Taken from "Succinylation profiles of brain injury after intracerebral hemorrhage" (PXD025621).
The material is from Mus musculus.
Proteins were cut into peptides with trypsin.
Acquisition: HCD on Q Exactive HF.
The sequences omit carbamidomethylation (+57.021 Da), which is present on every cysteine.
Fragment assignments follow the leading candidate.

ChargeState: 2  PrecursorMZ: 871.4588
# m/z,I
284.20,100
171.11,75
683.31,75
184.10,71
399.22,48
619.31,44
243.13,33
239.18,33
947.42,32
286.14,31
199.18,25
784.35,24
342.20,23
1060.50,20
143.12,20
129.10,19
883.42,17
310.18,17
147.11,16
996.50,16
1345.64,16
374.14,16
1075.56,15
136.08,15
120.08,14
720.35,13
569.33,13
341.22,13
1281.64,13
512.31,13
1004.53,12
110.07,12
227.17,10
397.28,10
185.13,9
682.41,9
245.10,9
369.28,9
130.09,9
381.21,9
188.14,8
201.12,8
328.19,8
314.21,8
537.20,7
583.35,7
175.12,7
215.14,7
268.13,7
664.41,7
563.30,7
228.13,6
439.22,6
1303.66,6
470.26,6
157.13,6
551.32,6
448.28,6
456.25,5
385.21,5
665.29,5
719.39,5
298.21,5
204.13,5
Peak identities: 147.11 y1 +K, 310.18 y2 +Y, 439.22 y3 +E, 683.31 y5 +PM[Oxidation], 784.35 y6 +T, 947.42 y7 +Y, 1060.50 y8 +I, 1345.64 y10 +GK[Succinyl], 171.11 b2 +VA, 284.20 b3 +I, 397.28 b4 +I, 682.41 b6 +GK[Succinyl], 129.10 y1-H2O, 130.09 y1-NH3, 619.31 y5-CH4SO, 665.29 y5-H2O, 720.35 y6-CH4SO, 883.42 y7-CH4SO, 996.50 y8-CH4SO, 1281.64 y10-CH4SO, 143.12 a2, 369.28 a4, 157.13 int. AI-CO, 185.13 int. AI, 199.18 int. II-CO, 227.17 int. II, 245.10 int. PM[Oxidation], 286.14 int. GK[Succinyl], 298.21 int. AII, 314.21 int. K[Succinyl]I-CO, 342.20 int. K[Succinyl]I, 374.14 int. PM[Oxidation]E, 399.22 int. IGK[Succinyl], 512.31 int. IIGK[Succinyl], 537.20 int. PM[Oxidation]EY, 136.08 imm(Y)
First choice: VAIIGK[Succinyl]IYTPM[Oxidation]EYK
Match confidence: 0.99
Alternatives: n/a
Mods: succinylation on K6 and oxidation on M11
Chemical formula: C81H128N16O24S
Precursor error: +1.3 ppm
Intensity explained: 70%
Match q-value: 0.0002
Species: Mus musculus
Stretches of unproven order: V1-A2, G5-K6, P10-M11